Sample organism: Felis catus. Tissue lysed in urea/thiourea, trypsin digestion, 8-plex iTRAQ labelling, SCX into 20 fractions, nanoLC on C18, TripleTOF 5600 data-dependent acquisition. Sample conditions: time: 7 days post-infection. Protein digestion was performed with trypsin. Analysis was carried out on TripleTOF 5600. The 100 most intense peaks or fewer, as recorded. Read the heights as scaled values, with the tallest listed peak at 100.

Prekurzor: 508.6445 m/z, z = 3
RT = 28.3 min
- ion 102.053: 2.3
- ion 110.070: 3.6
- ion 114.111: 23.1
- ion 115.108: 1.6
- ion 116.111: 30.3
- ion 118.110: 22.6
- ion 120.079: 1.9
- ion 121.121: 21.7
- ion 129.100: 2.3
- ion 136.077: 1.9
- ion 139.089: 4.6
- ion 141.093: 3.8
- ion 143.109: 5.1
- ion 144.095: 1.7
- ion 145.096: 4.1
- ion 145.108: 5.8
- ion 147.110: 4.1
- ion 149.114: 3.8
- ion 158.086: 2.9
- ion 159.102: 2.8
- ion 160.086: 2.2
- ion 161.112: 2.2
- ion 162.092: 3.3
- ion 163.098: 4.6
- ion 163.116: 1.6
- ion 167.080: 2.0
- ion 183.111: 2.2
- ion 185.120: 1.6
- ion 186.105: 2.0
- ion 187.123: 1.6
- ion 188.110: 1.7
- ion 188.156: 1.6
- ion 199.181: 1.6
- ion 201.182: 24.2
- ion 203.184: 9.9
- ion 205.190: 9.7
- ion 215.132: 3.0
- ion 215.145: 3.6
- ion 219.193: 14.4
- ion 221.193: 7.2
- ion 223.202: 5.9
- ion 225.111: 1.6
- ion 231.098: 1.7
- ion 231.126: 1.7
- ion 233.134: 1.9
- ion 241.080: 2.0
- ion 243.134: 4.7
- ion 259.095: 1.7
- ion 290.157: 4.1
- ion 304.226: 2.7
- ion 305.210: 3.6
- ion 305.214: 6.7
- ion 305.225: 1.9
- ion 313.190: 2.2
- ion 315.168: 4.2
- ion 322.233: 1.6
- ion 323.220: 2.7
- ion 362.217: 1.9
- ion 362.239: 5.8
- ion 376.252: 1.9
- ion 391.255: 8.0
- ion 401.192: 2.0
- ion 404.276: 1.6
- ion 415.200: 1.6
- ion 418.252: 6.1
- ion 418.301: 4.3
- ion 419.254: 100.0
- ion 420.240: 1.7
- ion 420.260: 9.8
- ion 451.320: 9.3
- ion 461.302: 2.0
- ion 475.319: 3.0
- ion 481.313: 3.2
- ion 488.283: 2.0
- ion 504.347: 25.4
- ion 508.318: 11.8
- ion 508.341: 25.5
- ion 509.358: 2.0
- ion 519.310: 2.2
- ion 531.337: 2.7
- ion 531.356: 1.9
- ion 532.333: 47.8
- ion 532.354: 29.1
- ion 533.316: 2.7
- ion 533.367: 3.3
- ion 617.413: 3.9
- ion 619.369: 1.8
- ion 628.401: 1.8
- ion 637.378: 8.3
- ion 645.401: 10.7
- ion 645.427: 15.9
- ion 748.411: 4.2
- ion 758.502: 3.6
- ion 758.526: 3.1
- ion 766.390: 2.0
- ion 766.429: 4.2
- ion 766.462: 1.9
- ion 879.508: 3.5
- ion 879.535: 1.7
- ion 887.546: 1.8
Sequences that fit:
* [iTRAQ8plex]-NIILEEGK[iTRAQ8plex] | very strong
Calculated monoisotopic mass: 1522.9180 Da; Error: -4.2 ppm; Backbone bonds with an ion: 6 of 7; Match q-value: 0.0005; Organism: Felis catus; Stretches of unproven order: E6-G7
Identified fragments: 102.05 (immonium E), 114.11 (reporter ion), 115.11 (reporter ion), 116.11 (reporter ion), 118.11 (reporter ion), 121.12 (reporter ion), 243.13 (internal-LE), 305.21 (tag ion), 391.26 (a1), 419.25 (b1), 420.26 (b1 M+1), 451.32 (y1), 488.28 (y6-17^2+), 504.35 (a2), 532.33 (b2), 619.37 (y3-18), 628.40 (b3-17), 637.38 (y3), 645.43 (b3), 748.41 (y4-18), 758.50 (b4), 766.43 (y4), 879.51 (y5), 887.55 (b5)